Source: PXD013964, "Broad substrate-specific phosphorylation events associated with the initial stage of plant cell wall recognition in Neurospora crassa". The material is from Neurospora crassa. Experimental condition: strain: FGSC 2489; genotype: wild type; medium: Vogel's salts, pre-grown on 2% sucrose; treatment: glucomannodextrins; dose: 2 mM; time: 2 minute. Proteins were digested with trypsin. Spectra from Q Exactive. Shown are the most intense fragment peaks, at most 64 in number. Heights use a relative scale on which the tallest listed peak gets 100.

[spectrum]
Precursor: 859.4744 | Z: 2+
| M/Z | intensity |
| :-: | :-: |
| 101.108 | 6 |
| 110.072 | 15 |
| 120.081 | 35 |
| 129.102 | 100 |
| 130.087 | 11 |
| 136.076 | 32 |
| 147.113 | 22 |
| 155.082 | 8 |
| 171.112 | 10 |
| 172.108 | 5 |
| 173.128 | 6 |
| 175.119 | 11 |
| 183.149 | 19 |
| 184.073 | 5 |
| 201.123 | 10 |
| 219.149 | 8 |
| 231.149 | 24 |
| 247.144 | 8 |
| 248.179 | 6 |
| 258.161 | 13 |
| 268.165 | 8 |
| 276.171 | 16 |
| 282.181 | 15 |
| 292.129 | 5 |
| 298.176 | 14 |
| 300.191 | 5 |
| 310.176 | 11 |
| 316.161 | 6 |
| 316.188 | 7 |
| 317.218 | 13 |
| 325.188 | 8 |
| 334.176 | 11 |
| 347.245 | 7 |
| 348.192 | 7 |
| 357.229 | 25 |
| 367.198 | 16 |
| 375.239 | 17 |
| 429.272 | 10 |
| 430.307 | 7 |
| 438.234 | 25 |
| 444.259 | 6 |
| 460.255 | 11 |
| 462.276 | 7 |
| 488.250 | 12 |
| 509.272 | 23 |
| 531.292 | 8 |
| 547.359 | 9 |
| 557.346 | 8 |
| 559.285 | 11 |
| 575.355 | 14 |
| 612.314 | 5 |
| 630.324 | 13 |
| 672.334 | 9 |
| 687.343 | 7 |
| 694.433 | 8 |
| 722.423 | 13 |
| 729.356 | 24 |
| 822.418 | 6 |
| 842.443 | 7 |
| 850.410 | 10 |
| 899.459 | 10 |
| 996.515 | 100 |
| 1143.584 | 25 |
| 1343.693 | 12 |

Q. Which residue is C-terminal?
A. Lysine, K.

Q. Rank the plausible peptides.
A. {"KFVSLFPGLGYAAGYK": "99%"}

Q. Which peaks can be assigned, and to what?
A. y(1) 147.113 | y(2) 310.176 | y(3) 367.198 | y(4) 438.234 | y(5) 509.272 | y(6) 672.334 | y(7) 729.356 | y(8) 842.443 | y(9) 899.459 | y(10) 996.515 | y(11) 1143.584 | y(13) 1343.693 | b(2) 276.171 | b(3) 375.239 | b(4) 462.276 | b(5) 575.355 | b(6) 722.423 | y(1)-H2O 129.102 | y(1)-NH3 130.087 | b(2)-H2O 258.161 | b(3)-H2O 357.229 | b(4)-H2O 444.259 | b(5)-H2O 557.346 | a(1) 101.108 | a(2) 248.179 | a(3) 347.245 | a(5) 547.359 | a(6) 694.433 | internal PG 155.082 | internal GL 171.112 | internal SL-CO 173.128 | internal SL 201.123 | internal FV-CO 219.149 | internal FV 247.144 | internal PGL 268.165 | internal VSL-H2O 282.181 | internal GYA 292.129 | internal VSL 300.191 | internal PGLG 325.188 | internal FVS 334.176 | internal SLF 348.192 | internal PGLGY 488.250 | internal PGLGYA 559.285 | immonium F 120.081 | immonium Y 136.076

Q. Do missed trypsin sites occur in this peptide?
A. 1; cleavage was missed after K1.